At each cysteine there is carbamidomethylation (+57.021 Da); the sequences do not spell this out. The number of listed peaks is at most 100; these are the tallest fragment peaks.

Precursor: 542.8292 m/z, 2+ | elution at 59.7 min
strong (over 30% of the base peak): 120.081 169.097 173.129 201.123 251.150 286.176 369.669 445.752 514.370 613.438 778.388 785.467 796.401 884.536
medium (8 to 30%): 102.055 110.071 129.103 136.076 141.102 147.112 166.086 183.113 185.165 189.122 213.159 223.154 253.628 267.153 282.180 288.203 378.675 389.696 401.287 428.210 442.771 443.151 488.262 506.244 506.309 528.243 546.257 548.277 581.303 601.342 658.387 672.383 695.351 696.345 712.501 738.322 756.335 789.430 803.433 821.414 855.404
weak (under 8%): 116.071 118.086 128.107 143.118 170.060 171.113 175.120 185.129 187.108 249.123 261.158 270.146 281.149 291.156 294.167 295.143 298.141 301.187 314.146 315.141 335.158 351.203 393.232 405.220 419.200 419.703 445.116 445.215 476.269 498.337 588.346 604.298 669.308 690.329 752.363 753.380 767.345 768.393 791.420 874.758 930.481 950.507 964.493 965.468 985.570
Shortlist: {"VTVLAIHFGK": "near certain"}
Mods: none | Calculated monoisotopic mass: 1083.6441 Da | Precursor error: -0.2 ppm | Intensity explained: 25% | Observed mass: 1083.644 Da
Explained peaks:
y1	147.112
y3	351.203
y4	488.262
y5	601.342
y6	672.383
y7	785.467
y8	884.536
y8^2	442.771
b2	201.123
y1-H2O	129.103
y2-NH3	187.108
b2-H2O	183.113
b3-H2O	282.180
a2	173.129
imm. H	110.071
imm. F	120.081

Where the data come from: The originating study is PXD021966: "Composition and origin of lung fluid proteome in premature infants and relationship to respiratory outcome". Sample species: Homo sapiens. Recorded for this sample: material: tracheal aspirate; clinical group: intubated premature infant with lung injury. Proteins were subjected to digestion with trypsin. Fragmentation was carried out by HCD, with Q Exactive as the instrument.